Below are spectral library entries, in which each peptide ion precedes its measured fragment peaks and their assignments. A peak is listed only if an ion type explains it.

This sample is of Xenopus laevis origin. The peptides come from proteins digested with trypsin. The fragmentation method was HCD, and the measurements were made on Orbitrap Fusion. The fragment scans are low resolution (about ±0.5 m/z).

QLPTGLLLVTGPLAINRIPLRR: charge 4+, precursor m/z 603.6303
175.1 / 39 "y1"
214.1 / 48 "a2"
224.0 / 8 "b2-H2O"
225.1 / 9 "b2-NH3"
242.0 / 14 "b2"
440.3 / 10 "b4"
563.9 / 12 "y15+++"
592.3 / 9 "b6-H2O"
660.0 / 23 "y11++"
688.4 / 41 "y12++ or b14++"
724.3 / 37 "y20+++"
739.1 / 100 "y13++"
788.6 / 68 "y14++"
818.5 / 12 "b8-H2O"
836.2 / 11 "y15-H2O++ or b8"
845.2 / 58 "y15++"
892.7 / 9 "y16-H2O++"
901.7 / 27 "y16++"
986.8 / 14 "y18++"
1037.5 / 11 "y19++ or y8"
1119.4 / 3 "b21++"
Match confidence: confident, 99%

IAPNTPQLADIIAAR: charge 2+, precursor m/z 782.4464
175.1 / 18 "y1"
185.0 / 18 "b2"
317.3 / 14 "y3"
430.2 / 9 "y4"
479.3 / 14 "b5-H2O"
497.1 / 8 "b5"
543.2 / 15 "y5"
690.8 / 36 "y13++"
729.4 / 28 "y7"
730.4 / 10 "y7 13C"
842.3 / 20 "y8"
843.4 / 8 "y8 13C"
1067.5 / 100 "y10"
1068.5 / 74 "y10 13C"
1168.4 / 17 "y11"
1169.6 / 16 "y11 13C"
1282.7 / 10 "y12"
Match confidence: confident, 99%

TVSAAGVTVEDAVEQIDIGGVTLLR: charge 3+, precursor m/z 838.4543
173.1 / 43 "a2"
201.2 / 34 "b2"
270.1 / 16 "b3-H2O or y2-H2O"
288.1 / 20 "y2 or b3"
341.1 / 17 "b4-H2O"
401.3 / 18 "y3"
469.2 / 19 "b6-H2O"
502.2 / 21 "y4"
586.3 / 20 "b7"
658.5 / 28 "y6"
715.4 / 73 "y7"
716.5 / 19 "y7 13C"
828.5 / 31 "y8"
943.5 / 100 "y9"
944.5 / 38 "y9 13C"
1056.6 / 37 "y10"
1057.6 / 28 "y10 13C"
1184.6 / 34 "y11"
1313.5 / 25 "y12"
Match confidence: confident, 99%